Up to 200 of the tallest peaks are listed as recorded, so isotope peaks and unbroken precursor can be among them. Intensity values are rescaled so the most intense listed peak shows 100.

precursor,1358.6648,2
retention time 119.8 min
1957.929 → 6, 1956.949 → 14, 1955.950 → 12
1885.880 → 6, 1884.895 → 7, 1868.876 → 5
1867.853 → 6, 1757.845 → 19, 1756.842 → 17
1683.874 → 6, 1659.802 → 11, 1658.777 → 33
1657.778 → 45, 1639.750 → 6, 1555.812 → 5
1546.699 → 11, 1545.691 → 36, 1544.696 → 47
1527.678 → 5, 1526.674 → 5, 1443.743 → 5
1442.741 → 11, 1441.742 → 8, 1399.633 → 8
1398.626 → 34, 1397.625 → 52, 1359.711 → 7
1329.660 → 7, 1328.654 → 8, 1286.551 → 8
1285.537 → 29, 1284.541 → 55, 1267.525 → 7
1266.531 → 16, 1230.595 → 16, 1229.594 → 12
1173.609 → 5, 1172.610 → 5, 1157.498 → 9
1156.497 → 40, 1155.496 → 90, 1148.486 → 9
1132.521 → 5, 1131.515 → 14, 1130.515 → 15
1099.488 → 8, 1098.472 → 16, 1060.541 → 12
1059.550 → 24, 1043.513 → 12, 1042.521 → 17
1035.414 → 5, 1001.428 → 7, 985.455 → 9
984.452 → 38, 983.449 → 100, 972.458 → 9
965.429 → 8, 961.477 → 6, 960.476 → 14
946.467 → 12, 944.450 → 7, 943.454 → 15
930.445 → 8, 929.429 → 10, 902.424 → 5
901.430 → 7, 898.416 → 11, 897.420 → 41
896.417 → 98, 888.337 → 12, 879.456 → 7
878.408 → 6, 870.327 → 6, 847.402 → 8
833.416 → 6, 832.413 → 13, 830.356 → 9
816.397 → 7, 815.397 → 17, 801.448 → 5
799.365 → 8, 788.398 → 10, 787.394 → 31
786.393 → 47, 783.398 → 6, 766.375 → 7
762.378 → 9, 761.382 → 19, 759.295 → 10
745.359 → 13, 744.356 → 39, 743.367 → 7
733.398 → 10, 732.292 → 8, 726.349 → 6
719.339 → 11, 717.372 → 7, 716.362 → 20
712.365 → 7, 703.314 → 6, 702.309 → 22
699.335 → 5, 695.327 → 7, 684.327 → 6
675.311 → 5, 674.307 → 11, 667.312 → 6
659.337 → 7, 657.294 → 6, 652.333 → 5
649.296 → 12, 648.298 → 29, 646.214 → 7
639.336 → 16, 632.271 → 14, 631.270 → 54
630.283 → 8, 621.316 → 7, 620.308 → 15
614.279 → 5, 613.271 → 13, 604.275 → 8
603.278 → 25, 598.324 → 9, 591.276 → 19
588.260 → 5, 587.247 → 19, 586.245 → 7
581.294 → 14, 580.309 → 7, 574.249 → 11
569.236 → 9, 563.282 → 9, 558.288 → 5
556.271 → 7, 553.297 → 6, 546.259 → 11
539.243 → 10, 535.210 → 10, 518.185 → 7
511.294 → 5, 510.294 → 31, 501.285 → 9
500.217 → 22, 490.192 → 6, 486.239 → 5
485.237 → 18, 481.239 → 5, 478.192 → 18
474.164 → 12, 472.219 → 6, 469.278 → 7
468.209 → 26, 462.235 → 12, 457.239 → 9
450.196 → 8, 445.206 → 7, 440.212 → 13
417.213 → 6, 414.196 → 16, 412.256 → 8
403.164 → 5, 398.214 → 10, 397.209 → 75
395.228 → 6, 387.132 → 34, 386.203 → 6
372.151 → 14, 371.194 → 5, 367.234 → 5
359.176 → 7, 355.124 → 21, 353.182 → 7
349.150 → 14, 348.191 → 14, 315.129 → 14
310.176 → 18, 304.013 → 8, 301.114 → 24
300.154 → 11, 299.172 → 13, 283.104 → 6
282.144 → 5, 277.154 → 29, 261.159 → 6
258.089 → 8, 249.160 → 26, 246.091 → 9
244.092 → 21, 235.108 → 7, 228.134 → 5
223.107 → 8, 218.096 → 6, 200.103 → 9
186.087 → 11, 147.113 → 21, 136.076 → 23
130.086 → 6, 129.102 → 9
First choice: IYANEGIAQVLFLEGDSPC[Carbamidomethyl]EISYK, 0.99
Mods: carbamidomethylation on C19 | Error: +1.8 ppm | Backbone bonds with an ion: 22 of 23 | Neutral mass: 2715.315 Da | Order not shown by the fragments: I1-Y2
Annotation: 129.102 is y1-H2O, 130.086 is y1-NH3, 136.076 is imm(Y), 147.113 is y1, 186.087 is int(AN), 200.103 is int(AQ), 228.134 is int(QV), 235.108 is int(YA), 244.092 is int(NE), 249.160 is a2, 258.089 is int(PC[Carbamidomethyl]), 261.159 is int(LF), 277.154 is b2, 282.144 is int(EGI-H2O), 283.104 is int(NEG-H2O), 299.172 is int(AQV), 300.154 is int(EGI), 301.114 is int(NEG), 310.176 is y2, 315.129 is int(ANE), 348.191 is b3, 349.150 is int(YAN), 371.194 is int(EGIA), 372.151 is int(ANEG), 387.132 is int(PC[Carbamidomethyl]E), 397.209 is y3, 398.214 is y3 13C, 403.164 is int(C[Carbamidomethyl]EI), 412.256 is int(IAQV), 414.196 is int(NEGI), 445.206 is b4-NH3, 462.235 is b4, 474.164 is int(SPC[Carbamidomethyl]E), 478.192 is int(YANE), 500.217 is int(PC[Carbamidomethyl]EI), 510.294 is y4, 511.294 is y4 13C, 563.282 is a5, 574.249 is b5-NH3, 587.247 is int(PC[Carbamidomethyl]EIS), 591.276 is b5, 620.308 is a6, 621.316 is a6 13C, 630.283 is b6-H2O, 631.270 is b6-NH3, 632.271 is b6-NH3 13C, 639.336 is y5, 648.298 is b6, 649.296 is b6 13C, 743.367 is b7-H2O, 744.356 is b7-NH3, 745.359 is b7-NH3 13C, 761.382 is b7, 799.365 is y6, 815.397 is b8-NH3, 816.397 is b8-NH3 13C, 832.413 is b8, 833.416 is b8 13C, 878.408 is y7-H2O, 896.417 is y7, 897.420 is y7 13C, 898.416 is y7 13C2, 943.454 is b9-NH3, 944.450 is b9-NH3 13C, 960.476 is b9, 961.477 is b9 13C, 983.449 is y8, 984.452 is y8 13C, 985.455 is y8 13C2, 1042.521 is b10-NH3, 1059.550 is b10, 1098.472 is y9, 1155.496 is y10, 1156.497 is y10 13C, 1157.498 is y10 13C2, 1266.531 is y11-H2O, 1267.525 is y11-H2O 13C, 1284.541 is y11, 1285.537 is y11 13C, 1286.551 is y11 13C2, 1397.625 is y12, 1398.626 is y12 13C, 1399.633 is y12 13C2, 1526.674 is y13-H2O, 1527.678 is y13-H2O 13C, 1544.696 is y13, 1545.691 is y13 13C, 1546.699 is y13 13C2, 1657.778 is y14, 1658.777 is y14 13C, 1756.842 is y15, 1757.845 is y15 13C, 1884.895 is y16, 1955.950 is y17, 1956.949 is y17 13C

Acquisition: In terms of species, the sample is from Helicobacter cinaedi CCUG 18818 = ATCC BAA-847. Experimental condition: strain: ATCC BAA-847. Proteins were proteolysed with trypsin. Spectra from Q Exactive HF.